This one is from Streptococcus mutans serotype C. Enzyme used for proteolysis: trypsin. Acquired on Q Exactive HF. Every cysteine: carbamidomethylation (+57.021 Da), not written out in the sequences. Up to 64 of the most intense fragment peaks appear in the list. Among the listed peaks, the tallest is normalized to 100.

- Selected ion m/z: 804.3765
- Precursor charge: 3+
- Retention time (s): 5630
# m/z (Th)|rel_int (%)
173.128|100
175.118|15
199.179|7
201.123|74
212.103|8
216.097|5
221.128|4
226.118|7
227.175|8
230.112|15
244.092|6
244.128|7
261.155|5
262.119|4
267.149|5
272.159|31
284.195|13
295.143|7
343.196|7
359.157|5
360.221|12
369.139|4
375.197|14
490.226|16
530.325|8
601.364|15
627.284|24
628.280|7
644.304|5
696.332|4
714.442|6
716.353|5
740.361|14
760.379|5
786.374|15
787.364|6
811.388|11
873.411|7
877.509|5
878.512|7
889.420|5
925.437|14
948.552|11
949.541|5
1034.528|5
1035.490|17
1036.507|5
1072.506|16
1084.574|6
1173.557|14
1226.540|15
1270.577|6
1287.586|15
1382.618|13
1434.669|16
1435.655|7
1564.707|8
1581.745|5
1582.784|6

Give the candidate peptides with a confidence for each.
SLAATQEEFFNTFNALHDNNK
ID confidence: almost certain, 99%
Next best: none

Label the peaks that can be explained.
[(261.155, "y_2"), (375.197, "y_3"), (490.226, "y_4"), (627.284, "y_5"), (740.361, "y_6"), (925.437, "y_8"), (1072.506, "y_9"), (1173.557, "y_10"), (1287.586, "y_11"), (644.304, "y_11^2"), (1434.669, "y_12"), (1581.745, "y_13"), (201.123, "b_2"), (272.159, "b_3"), (343.196, "b_4"), (244.128, "y_2-NH3"), (1270.577, "y_11-NH3"), (1564.707, "y_13-NH3"), (173.128, "a_2"), (212.103, "internal-TQ-H2O"), (216.097, "internal-NT"), (230.112, "internal-TQ"), (262.119, "internal-FN"), (267.149, "internal-FF-CO"), (295.143, "internal-FF"), (359.157, "internal-TQE")]

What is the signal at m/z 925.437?
For m/z 925.437, the assignment is y_8: the last 8 residues (NALHDNNK), charge 1+.

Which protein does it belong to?
Chromosomal replication initiator protein DnaA (dnaA, Q8DWN9), residues 224 to 244.

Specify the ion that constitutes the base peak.
The peak at m/z 173.128 is the ion a_2, which here means the first 2 residues (SL), charge 1+, minus CO.